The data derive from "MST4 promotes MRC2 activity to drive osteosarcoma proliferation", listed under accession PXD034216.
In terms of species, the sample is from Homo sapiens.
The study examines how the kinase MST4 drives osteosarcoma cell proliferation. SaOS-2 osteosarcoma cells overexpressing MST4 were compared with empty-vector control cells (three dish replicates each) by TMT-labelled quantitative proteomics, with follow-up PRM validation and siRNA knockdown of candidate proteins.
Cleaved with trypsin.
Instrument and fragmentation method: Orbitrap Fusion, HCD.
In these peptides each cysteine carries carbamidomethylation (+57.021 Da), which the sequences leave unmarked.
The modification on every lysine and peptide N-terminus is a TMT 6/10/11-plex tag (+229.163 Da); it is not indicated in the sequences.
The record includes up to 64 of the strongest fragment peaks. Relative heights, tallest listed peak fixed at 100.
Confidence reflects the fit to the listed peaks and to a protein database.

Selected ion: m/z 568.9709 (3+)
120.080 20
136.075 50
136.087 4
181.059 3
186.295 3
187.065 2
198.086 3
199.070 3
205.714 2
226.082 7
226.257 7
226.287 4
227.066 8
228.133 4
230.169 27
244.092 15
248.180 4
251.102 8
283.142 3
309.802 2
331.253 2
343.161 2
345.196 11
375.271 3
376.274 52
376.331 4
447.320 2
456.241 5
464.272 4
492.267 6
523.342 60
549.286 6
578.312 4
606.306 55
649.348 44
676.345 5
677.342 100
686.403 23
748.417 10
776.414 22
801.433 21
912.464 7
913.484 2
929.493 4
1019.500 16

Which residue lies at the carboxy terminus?
Lysine [K].

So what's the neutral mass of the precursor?
1703.891 Da, the result of (m/z minus 1.00728) times 3.

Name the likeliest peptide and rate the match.
DFGGAVQDYFK
Match probability: 99%
Lower-ranked matches: none

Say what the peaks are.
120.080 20 imm. F
136.075 50 imm. Y
136.087 4 unknown
181.059 3 unknown
186.295 3 unknown
187.065 2 unknown
198.086 3 unknown
199.070 3 unknown
205.714 2 unknown
226.082 7 unknown
226.257 7 unknown
226.287 4 unknown
227.066 8 unknown
228.133 4 VQ internal
230.169 27 whole tag
244.092 15 QD internal
248.180 4 unknown
251.102 8 unknown
283.142 3 unknown
309.802 2 unknown
331.253 2 unknown
343.161 2 VQD internal
345.196 11 b1
375.271 3 unknown
376.274 52 y1
376.331 4 unknown
447.320 2 unknown
456.241 5 y5-H2O^2
464.272 4 a2
492.267 6 b2
523.342 60 y2
549.286 6 b3
578.312 4 a4
606.306 55 b4
649.348 44 a5
676.345 5 unknown
677.342 100 b5
686.403 23 y3
748.417 10 a6
776.414 22 b6
801.433 21 y4
912.464 7 y5-NH3
913.484 2 unknown
929.493 4 y5
1019.500 16 b8